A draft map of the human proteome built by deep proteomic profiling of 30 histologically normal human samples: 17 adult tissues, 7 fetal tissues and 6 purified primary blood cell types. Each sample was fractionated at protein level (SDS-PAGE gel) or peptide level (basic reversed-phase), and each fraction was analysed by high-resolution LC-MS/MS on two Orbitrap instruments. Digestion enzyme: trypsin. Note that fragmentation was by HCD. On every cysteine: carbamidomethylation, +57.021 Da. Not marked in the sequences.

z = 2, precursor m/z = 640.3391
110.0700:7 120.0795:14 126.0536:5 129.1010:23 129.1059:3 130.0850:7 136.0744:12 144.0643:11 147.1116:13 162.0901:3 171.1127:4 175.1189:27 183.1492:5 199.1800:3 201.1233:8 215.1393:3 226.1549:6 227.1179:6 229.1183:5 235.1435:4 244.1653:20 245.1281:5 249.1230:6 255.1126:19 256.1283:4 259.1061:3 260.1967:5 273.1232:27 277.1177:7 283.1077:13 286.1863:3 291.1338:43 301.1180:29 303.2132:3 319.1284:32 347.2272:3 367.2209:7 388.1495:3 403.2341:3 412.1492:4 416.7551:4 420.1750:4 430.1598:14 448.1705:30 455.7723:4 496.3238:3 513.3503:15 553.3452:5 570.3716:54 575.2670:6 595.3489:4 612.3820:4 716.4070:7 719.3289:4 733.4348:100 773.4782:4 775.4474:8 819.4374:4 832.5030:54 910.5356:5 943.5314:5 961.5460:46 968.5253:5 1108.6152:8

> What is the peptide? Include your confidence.
(ac)-EFEVYGPIKR
Estimated confidence: 0.99

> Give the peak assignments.
120.0795: immonium F, 136.0744: immonium Y, 144.0643: a1, 175.1189: y1, 201.1233: EV-CO internal, 229.1183: EV internal, 249.1230: FE-CO internal, 259.1061: FE-H2O internal, 277.1177: FE internal, 286.1863: y2-NH3, 291.1338: a2, 301.1180: b2-H2O, 303.2132: y2, 319.1284: b2, 367.2209: y6++, 416.7551: y7++, 420.1750: a3, 430.1598: b3-H2O, 448.1705: b3, 496.3238: y4-NH3, 513.3503: y4, 553.3452: y5-NH3, 570.3716: y5, 716.4070: y6-NH3, 733.4348: y6, 832.5030: y7, 943.5314: y8-H2O, 961.5460: y8, 1108.6152: y9

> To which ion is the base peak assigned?
The ion at m/z 733.4348 is y6, corresponding to the last 6 residues (YGPIKR), charge 1+.

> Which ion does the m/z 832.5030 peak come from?
m/z 832.5030 is identified as y7, representing the last 7 residues (VYGPIKR), charge 1+.